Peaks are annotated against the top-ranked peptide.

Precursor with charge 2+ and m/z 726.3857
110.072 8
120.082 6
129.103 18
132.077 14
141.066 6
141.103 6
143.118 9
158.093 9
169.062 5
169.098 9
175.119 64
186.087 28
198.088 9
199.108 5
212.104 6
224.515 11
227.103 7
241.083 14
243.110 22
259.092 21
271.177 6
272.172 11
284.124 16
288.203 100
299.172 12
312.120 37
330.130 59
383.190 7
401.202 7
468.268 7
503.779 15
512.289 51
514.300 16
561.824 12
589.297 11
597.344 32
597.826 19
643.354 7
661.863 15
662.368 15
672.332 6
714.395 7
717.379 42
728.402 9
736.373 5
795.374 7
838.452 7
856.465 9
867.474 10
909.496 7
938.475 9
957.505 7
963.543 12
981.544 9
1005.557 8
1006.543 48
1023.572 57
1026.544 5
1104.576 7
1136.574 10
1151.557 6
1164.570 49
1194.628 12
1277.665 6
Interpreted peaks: 175.119 -> y1 | 288.203 -> y2 | 514.300 -> y4 | 1023.572 -> y10 | 512.289 -> y10^2+ | 561.824 -> y11^2+ | 597.344 -> y12^2+ | 661.863 -> y13^2+ | 259.092 -> b2 | 330.130 -> b3 | 938.475 -> b10 | 1164.570 -> b12 | 158.093 -> y1-NH3 | 271.177 -> y2-NH3 | 838.452 -> y8-NH3 | 909.496 -> y9-NH3 | 1005.557 -> y10-H2O | 1006.543 -> y10-NH3 | 503.779 -> y10-NH3^2+ | 241.083 -> b2-H2O | 312.120 -> b3-H2O | 1136.574 -> a12 | 717.379 -> p-H2O^2+ | 141.103 -> int PA-CO | 169.098 -> int PA | 186.087 -> int GAG | 199.108 -> int PE-CO | 227.103 -> int PE | 662.368 -> y13^2+ isotope
Leading candidate: EEAVPAGAGRPEIR
Match confidence: firm
Alternative assignments: -
Monoisotopic mass: 1450.7528 Da; Error: +2.8 ppm; Share of listed intensity explained: 70%; Bond coverage: 7 of 13; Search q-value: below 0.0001; Protein match: Protein translocase subunit SecA (secA, A0ABY6I8V9); Position in protein: 862-875; Species: Streptomyces peucetius; Precursor neutral mass: 1450.757 Da; Order not fixed by the main ion series: P5-R10, P11-E12

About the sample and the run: Species: Streptomyces peucetius subsp. caesius. The proteins had been digested by trypsin. The measurements used Q Exactive HF as the mass spectrometer and HCD for fragmentation.